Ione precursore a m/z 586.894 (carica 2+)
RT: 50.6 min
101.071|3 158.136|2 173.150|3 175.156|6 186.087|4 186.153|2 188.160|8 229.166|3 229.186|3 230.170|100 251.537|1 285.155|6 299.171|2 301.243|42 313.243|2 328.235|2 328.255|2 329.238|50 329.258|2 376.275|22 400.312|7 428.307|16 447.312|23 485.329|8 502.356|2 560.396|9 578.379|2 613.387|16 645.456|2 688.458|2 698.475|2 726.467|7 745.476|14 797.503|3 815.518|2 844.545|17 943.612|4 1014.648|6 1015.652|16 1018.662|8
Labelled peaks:
- Q immonium, 101.071
- int. GQ, 186.087
- intact tag, 230.170
- int. VGQ, 285.155
- int. GQL, 299.171
- a1, 301.243
- b1, 329.238
- y1, 376.275
- a2, 400.312
- b2, 428.307
- y2, 447.312
- b3, 485.329
- y3, 560.396
- precursor-NH3^2, 578.379
- b4, 613.387
- y4, 688.458
- a5, 698.475
- b5, 726.467
- y5, 745.476
- b6, 797.503
- y6, 844.545
Leading candidate: (+229.16)-VVGQLAK(+229.16) (fairly confident); alternatively (+229.16)-VVGQIAK(+229.16) (doubtful)
Formula: C48[13C]8H99N11[15N]2O13
Calculated monoisotopic mass: 1171.7694 Da
Matched intensity: 83%
Cleavages seen: 6 of 6
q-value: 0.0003
Observed mass: 1171.773 Da
Residues whose order the peaks leave open: none

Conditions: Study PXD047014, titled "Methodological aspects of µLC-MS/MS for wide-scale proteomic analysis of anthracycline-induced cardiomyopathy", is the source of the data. The origin of the sample is Oryctolagus cuniculus. Recorded for this sample: strain: New Zealand White; material: left ventricular myocardium; tmt channels: daunorubicin-treated and saline control, 3 animals each. Protease: trypsin. Acquisition: HCD on Q Exactive.